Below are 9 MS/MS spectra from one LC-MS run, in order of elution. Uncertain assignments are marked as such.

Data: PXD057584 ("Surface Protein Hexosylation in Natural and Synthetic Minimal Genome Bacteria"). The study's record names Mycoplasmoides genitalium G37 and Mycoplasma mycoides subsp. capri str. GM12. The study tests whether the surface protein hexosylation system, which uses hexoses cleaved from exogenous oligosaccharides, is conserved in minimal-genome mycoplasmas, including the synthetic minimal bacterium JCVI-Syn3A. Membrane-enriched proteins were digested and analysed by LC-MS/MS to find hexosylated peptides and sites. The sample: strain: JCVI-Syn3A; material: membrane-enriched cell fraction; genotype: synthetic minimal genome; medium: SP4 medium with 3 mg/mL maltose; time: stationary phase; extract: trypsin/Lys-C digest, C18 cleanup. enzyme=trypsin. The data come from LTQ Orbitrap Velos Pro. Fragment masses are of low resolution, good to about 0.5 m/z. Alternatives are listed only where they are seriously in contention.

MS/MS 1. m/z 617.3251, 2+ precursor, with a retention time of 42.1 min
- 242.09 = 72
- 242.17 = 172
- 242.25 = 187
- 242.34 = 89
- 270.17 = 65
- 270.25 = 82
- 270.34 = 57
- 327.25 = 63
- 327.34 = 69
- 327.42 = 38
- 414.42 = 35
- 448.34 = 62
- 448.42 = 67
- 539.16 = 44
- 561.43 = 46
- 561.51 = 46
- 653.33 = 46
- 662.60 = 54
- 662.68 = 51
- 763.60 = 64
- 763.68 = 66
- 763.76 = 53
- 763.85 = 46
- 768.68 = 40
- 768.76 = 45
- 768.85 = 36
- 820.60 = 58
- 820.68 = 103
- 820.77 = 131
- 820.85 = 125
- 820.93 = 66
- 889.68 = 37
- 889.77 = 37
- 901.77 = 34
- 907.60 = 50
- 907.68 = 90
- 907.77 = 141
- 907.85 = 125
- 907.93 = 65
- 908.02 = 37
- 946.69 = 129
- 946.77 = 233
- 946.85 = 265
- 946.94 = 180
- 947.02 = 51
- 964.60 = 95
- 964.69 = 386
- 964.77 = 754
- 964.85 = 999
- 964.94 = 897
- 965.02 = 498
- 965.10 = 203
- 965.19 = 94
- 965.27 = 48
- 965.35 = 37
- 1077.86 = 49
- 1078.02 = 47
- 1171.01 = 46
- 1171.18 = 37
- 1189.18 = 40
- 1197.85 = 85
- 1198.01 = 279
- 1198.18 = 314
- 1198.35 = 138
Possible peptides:
1) (cam)-VIGSGTTLDSAR 35%
What each peak is: 964.85 (y10); 946.85 (y10-H2O); 242.25 (a2); 907.77 (y9); 820.77 (y8); 270.25 (b2); 327.34 (b3); 448.42 (y4); 763.68 (y7); 662.60 (y6); 1077.86 (y11); 561.43 (y5); 768.76 (b8-H2O); 889.68 (y9-H2O); 414.42 (b4); 901.77 (b9)

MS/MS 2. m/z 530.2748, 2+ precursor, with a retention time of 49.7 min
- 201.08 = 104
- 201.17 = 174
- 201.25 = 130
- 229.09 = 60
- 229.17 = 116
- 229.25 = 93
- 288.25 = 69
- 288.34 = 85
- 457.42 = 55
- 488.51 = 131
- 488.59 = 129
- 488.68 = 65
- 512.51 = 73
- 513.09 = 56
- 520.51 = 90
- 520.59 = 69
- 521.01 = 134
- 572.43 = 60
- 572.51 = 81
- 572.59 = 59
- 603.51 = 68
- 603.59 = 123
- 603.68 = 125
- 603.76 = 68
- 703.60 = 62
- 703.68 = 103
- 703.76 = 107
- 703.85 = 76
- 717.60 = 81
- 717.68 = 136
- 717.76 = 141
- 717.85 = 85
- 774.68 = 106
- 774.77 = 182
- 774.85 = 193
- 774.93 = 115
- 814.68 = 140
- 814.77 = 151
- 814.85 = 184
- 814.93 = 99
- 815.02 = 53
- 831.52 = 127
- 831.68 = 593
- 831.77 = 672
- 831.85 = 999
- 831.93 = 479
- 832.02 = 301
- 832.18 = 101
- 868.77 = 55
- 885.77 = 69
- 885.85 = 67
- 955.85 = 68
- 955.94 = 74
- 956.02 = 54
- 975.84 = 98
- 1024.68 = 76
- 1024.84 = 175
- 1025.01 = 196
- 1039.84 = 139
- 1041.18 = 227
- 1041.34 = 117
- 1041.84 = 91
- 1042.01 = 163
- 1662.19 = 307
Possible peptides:
1) DINNDSLLR 90%
Modifications: none
Mass error: -0.6 ppm
Cleavage: one end was not made by the enzyme
Order taken from the database: D1-I2, S6-L7
What each peak is: 831.85 (y7); 814.77 (y7-NH3); 717.76 (y6); 488.51 (y4); 201.25 (a2); 603.68 (y5); 229.17 (b2); 288.34 (y2); 572.51 (b5); 885.77 (b8); 457.42 (b4); 868.77 (b8-NH3)

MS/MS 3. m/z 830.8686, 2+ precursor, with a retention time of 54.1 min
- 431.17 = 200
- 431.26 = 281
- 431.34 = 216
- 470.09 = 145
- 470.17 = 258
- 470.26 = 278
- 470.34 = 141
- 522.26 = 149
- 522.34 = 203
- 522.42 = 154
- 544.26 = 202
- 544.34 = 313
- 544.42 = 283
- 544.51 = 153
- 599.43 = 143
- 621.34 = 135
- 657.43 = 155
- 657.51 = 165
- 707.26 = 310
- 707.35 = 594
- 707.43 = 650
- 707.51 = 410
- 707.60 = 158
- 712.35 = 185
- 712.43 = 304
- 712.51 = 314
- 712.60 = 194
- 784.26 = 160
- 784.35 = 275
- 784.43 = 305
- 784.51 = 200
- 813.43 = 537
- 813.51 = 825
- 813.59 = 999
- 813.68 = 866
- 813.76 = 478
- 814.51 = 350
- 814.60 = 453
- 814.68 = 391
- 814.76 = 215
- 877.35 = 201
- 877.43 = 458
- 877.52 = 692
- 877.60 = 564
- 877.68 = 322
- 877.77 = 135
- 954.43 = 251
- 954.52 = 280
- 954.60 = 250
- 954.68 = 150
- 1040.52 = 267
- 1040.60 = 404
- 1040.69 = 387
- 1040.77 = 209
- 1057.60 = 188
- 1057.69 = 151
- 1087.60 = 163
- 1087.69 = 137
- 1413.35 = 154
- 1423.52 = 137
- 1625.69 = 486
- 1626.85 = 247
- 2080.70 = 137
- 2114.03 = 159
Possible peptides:
1) GYVDDAYGINANTC(cam)K 55%
What each peak is: 877.52 (y8); 707.43 (y6); 1040.60 (y9); 784.43 (b7); 954.52 (b9); 522.34 (y4); 621.34 (b6)

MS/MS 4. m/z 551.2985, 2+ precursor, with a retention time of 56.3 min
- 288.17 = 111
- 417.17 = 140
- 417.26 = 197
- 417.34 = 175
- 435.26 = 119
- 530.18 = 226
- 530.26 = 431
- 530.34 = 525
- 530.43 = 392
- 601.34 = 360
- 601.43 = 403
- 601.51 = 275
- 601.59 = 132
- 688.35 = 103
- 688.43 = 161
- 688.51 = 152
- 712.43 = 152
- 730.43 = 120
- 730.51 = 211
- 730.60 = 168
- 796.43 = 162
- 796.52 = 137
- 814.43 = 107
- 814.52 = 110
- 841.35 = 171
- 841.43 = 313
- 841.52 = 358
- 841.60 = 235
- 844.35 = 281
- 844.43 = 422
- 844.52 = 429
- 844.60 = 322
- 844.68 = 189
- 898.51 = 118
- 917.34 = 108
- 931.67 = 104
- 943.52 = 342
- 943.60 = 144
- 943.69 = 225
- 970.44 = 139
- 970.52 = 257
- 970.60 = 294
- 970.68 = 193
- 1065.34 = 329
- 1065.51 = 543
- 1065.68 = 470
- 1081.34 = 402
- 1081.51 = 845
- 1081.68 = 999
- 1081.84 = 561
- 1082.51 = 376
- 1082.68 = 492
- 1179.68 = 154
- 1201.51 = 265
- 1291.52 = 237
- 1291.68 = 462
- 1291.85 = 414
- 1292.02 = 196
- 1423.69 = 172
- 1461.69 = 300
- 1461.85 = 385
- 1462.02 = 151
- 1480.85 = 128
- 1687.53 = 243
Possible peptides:
1) TGVNEALELR 90%
Modifications: none
Mass error: -0.1 ppm
Cleavage: one end was not made by the enzyme
Order taken from the database: T1-G2, L9-R10
What each peak is: 530.34 (y4); 844.52 (y7); 601.43 (y5); 943.52 (y8); 730.51 (y6); 417.26 (y3); 796.43 (b8-H2O); 712.43 (y6-H2O); 288.17 (y2); 814.52 (b8)

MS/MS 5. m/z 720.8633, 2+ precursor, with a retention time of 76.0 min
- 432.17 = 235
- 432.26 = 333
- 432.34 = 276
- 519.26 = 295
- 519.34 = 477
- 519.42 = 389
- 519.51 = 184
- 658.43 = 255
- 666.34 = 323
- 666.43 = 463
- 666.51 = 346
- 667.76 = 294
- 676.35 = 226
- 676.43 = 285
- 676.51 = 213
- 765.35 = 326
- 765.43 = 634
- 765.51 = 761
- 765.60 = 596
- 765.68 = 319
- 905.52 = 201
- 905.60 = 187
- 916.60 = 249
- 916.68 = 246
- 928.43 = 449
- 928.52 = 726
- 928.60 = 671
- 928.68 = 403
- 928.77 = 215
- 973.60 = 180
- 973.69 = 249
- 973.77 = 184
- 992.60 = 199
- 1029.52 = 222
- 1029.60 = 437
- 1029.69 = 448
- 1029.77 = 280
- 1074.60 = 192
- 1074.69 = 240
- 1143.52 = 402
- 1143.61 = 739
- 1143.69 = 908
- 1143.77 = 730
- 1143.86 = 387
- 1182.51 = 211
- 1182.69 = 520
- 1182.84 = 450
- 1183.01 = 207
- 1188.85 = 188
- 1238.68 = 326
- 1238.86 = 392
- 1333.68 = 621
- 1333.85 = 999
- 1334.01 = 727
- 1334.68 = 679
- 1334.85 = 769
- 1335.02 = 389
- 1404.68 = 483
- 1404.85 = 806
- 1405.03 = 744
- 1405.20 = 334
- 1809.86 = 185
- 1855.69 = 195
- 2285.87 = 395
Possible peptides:
1) SPINTYVFSPM(cam)K 35%
What each peak is: 1143.69 (y9); 765.51 (y6); 928.52 (y7); 519.34 (y4); 666.43 (y5); 1029.69 (y8); 432.26 (y3); 676.43 (b6); 658.43 (b6-H2O); 905.52 (b8-NH3); 992.60 (b9-NH3)

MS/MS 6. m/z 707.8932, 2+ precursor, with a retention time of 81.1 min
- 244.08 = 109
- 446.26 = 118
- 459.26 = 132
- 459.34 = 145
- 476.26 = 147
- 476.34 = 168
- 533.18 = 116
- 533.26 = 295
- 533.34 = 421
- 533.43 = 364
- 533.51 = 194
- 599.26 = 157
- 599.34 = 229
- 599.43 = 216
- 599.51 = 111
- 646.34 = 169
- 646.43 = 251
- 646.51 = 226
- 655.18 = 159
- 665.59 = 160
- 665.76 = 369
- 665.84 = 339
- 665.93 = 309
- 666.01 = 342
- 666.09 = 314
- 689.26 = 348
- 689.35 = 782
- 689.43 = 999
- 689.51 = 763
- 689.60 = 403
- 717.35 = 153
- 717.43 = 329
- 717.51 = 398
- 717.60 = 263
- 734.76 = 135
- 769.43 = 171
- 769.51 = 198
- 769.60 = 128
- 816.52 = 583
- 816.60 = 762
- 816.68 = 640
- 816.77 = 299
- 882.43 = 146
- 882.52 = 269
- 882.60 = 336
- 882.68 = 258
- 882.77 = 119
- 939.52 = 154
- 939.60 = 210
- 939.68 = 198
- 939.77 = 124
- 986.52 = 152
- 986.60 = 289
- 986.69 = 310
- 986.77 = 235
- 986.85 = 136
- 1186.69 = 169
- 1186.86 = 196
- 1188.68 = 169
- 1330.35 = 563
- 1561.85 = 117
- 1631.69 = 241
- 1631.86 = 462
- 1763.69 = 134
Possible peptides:
1) LDAEGIVAIGTEVK 90%
Modifications: none
Mass error: +0.2 ppm
Cleavage: one end was not made by the enzyme
Order taken from the database: L1-D2, A3-E4, G5-I6, T11-K14
What each peak is: 816.60 (y8); 533.34 (y5); 717.51 (y7); 882.60 (b9); 986.69 (y10); 646.43 (y6); 599.34 (b6); 939.60 (b10); 769.51 (b8); 1186.86 (y12); 476.34 (y4); 459.34 (y4-NH3)

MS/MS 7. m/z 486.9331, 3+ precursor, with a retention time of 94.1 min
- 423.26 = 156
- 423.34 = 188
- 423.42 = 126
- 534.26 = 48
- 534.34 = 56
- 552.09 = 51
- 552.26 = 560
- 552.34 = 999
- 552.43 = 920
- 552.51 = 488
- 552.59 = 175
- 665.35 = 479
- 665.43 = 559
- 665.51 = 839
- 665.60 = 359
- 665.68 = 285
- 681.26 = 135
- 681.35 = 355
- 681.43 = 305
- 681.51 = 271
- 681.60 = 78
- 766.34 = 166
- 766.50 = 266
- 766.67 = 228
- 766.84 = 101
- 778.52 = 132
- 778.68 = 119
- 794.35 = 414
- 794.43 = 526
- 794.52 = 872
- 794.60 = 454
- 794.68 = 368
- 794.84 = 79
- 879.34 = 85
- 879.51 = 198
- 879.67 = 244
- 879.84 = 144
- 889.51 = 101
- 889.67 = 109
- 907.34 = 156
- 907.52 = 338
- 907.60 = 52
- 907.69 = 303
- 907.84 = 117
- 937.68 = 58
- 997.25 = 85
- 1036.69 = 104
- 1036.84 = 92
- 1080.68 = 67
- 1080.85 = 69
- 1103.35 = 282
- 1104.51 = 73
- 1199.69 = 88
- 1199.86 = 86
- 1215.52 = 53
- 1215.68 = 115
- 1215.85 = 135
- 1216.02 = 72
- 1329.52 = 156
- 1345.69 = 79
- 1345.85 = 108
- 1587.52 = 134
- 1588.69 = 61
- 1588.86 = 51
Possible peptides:
1) IEHVSDLLEYLK 99%
Modifications: none
Mass error: +0.6 ppm
Cleavage: one end was not made by the enzyme
Order taken from the database: E2-D6, L11-K12
What each peak is: 552.34 (y4); 794.52 (b7); 665.51 (y5); 681.35 (b6); 907.52 (b8); 423.34 (y3); 778.52 (y6); 889.67 (b8-H2O); 1345.85 (y11); 1036.69 (b9); 1199.69 (b10); 534.34 (y4-H2O)

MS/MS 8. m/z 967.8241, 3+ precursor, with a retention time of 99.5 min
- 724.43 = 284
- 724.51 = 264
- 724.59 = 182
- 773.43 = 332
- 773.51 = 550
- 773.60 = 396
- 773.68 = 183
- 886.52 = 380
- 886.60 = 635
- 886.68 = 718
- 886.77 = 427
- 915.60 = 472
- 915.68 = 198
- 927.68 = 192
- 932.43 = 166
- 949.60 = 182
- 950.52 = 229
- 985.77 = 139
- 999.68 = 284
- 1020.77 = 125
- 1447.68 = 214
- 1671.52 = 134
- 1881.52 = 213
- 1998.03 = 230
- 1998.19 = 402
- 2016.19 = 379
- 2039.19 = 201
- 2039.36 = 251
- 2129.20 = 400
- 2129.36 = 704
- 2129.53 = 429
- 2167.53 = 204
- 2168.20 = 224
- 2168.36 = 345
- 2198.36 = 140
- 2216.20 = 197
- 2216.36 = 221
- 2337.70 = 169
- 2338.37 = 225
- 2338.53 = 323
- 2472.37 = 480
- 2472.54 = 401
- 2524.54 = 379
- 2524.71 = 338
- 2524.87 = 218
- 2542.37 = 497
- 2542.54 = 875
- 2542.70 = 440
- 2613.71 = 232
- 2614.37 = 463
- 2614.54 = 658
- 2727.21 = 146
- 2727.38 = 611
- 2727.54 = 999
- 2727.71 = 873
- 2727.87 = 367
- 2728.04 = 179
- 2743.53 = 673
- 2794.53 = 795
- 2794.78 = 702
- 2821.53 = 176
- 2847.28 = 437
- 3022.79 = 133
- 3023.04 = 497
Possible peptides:
1) DYVWGIEPHQQAIYDTVISQQAALR 30%
What each peak is: 2727.54 (b24); 886.68 (y8); 2129.36 (b18); 2614.54 (b23); 773.51 (y7); 2472.37 (b21); 2016.19 (b17); 2524.54 (y22); 2168.36 (y19); 2338.53 (y21); 999.68 (b17-H2O^2+); 2039.36 (y18); 1998.03 (b17-H2O); 2216.36 (b19); 2198.36 (b19-H2O); 985.77 (y9)

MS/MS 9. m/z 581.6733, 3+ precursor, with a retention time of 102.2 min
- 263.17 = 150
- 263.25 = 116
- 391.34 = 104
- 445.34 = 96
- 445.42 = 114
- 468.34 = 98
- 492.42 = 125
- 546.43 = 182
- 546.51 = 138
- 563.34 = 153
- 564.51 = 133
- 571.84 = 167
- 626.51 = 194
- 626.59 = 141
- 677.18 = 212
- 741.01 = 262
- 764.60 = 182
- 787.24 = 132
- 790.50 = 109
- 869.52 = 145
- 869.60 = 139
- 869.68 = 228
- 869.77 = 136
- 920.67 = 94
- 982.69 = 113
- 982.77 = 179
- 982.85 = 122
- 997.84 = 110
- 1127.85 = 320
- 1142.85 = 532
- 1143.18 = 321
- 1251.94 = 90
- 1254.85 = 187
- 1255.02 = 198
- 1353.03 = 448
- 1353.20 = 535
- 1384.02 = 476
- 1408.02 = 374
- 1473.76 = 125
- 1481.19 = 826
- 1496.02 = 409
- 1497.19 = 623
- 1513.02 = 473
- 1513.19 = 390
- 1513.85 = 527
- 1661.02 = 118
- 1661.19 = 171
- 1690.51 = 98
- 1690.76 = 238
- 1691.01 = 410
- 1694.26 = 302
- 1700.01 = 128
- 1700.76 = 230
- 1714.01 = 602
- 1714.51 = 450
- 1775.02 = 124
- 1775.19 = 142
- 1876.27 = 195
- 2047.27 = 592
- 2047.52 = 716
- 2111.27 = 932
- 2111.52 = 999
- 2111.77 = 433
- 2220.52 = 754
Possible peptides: unassigned